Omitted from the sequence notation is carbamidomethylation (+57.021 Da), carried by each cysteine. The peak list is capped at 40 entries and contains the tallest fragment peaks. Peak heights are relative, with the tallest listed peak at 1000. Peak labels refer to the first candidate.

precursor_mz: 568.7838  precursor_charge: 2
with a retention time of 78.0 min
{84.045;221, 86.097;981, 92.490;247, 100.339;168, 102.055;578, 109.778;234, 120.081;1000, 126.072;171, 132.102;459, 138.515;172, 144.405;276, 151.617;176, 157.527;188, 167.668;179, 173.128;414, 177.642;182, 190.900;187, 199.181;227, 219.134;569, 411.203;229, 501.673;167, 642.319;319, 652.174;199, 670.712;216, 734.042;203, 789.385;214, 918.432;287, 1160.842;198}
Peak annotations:
y1 +L 132.102
y2 +S 219.134
b5 642.319
b6 +F 789.385
b7 +E 918.432
E-H2O immonium 84.045
L/I immonium 86.097
E immonium 102.055
F immonium 120.081
Rank 1: QRIDEFESL
Match probability: 90%
Also possible: QRIDEFESI (confidence 5%)
These differ only by I and L, which have the same mass.
Chemical formula: C49H77N13O18
Error: +1.8 ppm
Explained intensity: 53%
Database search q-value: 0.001
Neutral mass: 1135.553 Da

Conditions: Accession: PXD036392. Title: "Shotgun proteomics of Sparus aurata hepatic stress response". The sample was prepared from Sparus aurata. Digestion was done with trypsin. The experiment used Q Exactive as its mass spectrometer.